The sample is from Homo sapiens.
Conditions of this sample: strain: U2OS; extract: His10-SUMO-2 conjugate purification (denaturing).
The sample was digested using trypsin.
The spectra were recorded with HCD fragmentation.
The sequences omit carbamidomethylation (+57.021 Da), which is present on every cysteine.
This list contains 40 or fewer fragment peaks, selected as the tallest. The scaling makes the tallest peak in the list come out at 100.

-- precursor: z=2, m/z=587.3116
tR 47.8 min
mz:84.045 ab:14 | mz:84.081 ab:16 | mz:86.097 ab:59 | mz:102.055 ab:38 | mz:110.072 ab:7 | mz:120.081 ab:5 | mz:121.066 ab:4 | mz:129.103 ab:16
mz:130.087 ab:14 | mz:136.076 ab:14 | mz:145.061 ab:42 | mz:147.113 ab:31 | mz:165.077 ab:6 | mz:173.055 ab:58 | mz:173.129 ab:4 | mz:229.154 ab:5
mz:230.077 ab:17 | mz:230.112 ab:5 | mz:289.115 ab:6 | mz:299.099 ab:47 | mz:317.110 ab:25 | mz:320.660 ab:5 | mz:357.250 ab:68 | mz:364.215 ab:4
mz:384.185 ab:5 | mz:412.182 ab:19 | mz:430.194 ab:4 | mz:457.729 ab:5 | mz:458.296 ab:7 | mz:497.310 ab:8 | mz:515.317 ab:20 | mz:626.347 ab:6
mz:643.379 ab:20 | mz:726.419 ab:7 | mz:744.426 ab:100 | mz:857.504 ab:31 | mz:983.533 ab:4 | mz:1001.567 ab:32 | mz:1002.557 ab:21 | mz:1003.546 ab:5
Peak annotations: y1 +K at 147.113, y3 +PL at 357.250, y4 +T at 458.296, y5 +G at 515.317, y6 +Q at 643.379, y7 +T at 744.426, y8 +I at 857.504, y10 +GS at 1001.567, b1 +(+43.01)-E at 173.055, b2 +G at 230.077, b3 +S at 317.110, b4 +I at 430.194, y1-H2O at 129.103, y1-NH3 at 130.087, y5-H2O at 497.310, y6-NH3 at 626.347, y7-H2O at 726.419, b3-H2O at 299.099, b4-H2O at 412.182, a1 at 145.061, a3 at 289.115, internal TQ at 230.112, internal QGTP at 384.185, immonium E-H2O at 84.045, immonium K-NH3 at 84.081, immonium L/I at 86.097, immonium E at 102.055
Proposed sequence: (+43.01)-EGSITQGTPLK
Confidence: 0.99
Molecular formula: C49H84N14O19
Precursor error: +4.2 ppm
Bond coverage: 9 of 10
Source protein: Nuclear receptor corepressor 2 (NCOR2, Q9Y618)
Protein positions: 1448-1458
Protein's organism: Homo sapiens
Neutral mass: 1172.609 Da